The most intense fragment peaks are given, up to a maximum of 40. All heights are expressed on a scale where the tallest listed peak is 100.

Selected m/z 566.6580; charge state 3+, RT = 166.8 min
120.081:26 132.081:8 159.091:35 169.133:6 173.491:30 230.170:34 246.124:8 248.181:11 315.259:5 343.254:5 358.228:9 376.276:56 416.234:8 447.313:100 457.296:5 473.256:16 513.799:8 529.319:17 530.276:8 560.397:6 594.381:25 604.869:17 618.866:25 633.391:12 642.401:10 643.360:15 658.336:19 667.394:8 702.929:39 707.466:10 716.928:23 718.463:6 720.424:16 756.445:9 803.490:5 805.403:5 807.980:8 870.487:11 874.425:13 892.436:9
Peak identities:
120.081 F immonium
230.170 cleaved tag
358.228 b1
376.276 y1
447.313 y2
473.256 b2
530.276 b3
594.381 y3
658.336 b4
707.466 y4
805.403 b5
874.425 b6-H2O
892.436 b6
Possible identities:
#1 [+229.1629]-QDGQFSVLFAK[+229.1629] (0.99)
Formula: C73[13C]8H126N16[15N]2O21
Precursor error: -1.9 ppm
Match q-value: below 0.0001
Measured neutral mass: 1696.952 Da
Order not fixed by the main ion series: none
Another precursor seems to contribute: [+229.1629]-INADVAGRPLPVISWAK[+229.1629], charge 4, m/z 567.09; its peaks: b2 457.296, y3 633.391, b4 643.360, y4 720.424, b7 870.487

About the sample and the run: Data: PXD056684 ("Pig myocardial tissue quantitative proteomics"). The sample originates from Sus scrofa domesticus. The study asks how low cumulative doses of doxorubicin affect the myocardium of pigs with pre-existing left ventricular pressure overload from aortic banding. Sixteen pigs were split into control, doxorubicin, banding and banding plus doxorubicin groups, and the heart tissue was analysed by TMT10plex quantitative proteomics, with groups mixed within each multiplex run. Sample conditions: strain: Large White; material: myocardial tissue. The protein sample was treated with trypsin for digestion. Instrument used: Orbitrap Fusion. Fragmentation used: HCD.